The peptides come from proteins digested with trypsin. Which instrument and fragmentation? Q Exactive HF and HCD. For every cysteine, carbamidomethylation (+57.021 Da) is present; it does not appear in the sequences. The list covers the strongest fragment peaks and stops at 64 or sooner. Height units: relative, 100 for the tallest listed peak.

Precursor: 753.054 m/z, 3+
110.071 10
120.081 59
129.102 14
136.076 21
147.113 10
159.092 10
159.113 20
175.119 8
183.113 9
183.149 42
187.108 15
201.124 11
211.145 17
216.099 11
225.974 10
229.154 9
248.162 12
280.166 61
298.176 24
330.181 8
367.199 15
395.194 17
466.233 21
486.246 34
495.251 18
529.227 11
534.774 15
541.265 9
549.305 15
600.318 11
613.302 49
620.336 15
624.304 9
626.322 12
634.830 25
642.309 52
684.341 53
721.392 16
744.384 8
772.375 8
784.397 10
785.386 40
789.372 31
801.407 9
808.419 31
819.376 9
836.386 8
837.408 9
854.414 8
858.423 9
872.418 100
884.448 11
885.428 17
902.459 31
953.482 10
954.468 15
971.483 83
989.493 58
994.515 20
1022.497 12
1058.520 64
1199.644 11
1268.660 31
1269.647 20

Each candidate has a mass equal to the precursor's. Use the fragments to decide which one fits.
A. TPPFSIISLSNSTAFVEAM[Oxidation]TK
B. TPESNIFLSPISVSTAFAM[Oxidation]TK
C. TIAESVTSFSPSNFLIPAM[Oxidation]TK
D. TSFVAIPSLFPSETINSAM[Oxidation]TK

Select B (TPESNIFLSPISVSTAFAM[Oxidation]TK). Matches (b and y ions) = 4 for A, 20 for B, 4 for C and 4 for D.

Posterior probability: 0.99
Labelled peaks:
| m/z | ion |
|---|---|
| 147.113 | y(1)+ |
| 248.162 | y(2)+ |
| 395.194 | y(3)+ |
| 466.233 | y(4)+ |
| 613.302 | y(5)+ |
| 684.341 | y(6)+ |
| 785.386 | y(7)+ |
| 872.418 | y(8)+ |
| 971.483 | y(9)+ |
| 486.246 | y(9)++ |
| 1058.520 | y(10)+ |
| 1268.660 | y(12)+ |
| 634.830 | y(12)++ |
| 808.419 | y(15)++ |
| 529.227 | b(5)+ |
| 642.309 | b(6)+ |
| 789.372 | b(7)+ |
| 902.459 | b(8)+ |
| 989.493 | b(9)+ |
| 1199.644 | b(11)+ |
| 129.102 | y(1)-H2O+ |
| 549.305 | y(5)-CH4SO+ |
| 620.336 | y(6)-CH4SO+ |
| 721.392 | y(7)-CH4SO+ |
| 854.414 | y(8)-H2O+ |
| 953.482 | y(9)-H2O+ |
| 954.468 | y(9)-NH3+ |
| 994.515 | y(10)-CH4SO+ |
| 626.322 | y(12)-NH3++ |
| 624.304 | b(6)-H2O+ |
| 884.448 | b(8)-H2O+ |
| 885.428 | b(8)-NH3+ |
| 1269.647 | b(12)-NH3+ |
| 159.113 | int SV-CO |
| 183.113 | int LS-H2O |
| 183.149 | int PI-CO |
| 187.108 | int SV |
| 201.124 | int LS |
| 211.145 | int PI |
| 280.166 | int LSP-H2O |
| 298.176 | int LSP |
| 541.265 | int PESNI |
| 120.081 | imm(F) |